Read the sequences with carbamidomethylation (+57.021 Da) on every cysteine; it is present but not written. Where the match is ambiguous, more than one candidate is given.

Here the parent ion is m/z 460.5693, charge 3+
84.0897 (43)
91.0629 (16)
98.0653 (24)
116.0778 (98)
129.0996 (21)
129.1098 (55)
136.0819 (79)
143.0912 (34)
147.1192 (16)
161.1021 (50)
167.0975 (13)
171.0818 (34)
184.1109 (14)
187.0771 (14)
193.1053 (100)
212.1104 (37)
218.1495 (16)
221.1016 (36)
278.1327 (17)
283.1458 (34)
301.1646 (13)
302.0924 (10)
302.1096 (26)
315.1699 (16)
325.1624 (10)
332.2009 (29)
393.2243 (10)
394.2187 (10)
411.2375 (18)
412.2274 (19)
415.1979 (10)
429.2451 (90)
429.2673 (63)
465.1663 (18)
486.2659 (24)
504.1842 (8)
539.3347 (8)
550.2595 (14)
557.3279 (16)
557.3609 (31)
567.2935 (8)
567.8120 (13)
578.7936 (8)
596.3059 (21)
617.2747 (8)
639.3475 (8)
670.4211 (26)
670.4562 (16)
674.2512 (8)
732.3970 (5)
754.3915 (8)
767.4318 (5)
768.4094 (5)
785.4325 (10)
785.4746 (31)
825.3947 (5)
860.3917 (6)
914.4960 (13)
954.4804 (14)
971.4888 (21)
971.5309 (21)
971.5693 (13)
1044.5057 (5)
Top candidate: STGYGEDLKPNAK [99%]
Calculated mass: 1378.6729 Da | Explained intensity: 19% | Bond coverage: 7 of 12 | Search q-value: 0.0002 | Neutral mass: 1378.686 Da | Order not fixed by the main ion series: S1-T2, G3-Y4, L8-K9, P10-N11, A12-K13
Peak identities:
| m/z | ion |
|---|---|
| 429.2451 | y4 |
| 670.4211 | y6 |
| 486.2659 | y9(2+) |
| 596.3059 | y11(2+) |
| 971.5309 | y9 |
| 411.2375 | y4-H2O |
| 218.1495 | y2 |
| 315.1699 | y3-NH3 |
| 954.4804 | y9-NH3 |
| 914.4960 | y8 |
| 393.2243 | y7(2+) |
| 767.4318 | y7-H2O |

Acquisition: Conditions of this sample: organism: Helicobacter pylori. The proteins were cleaved with trypsin.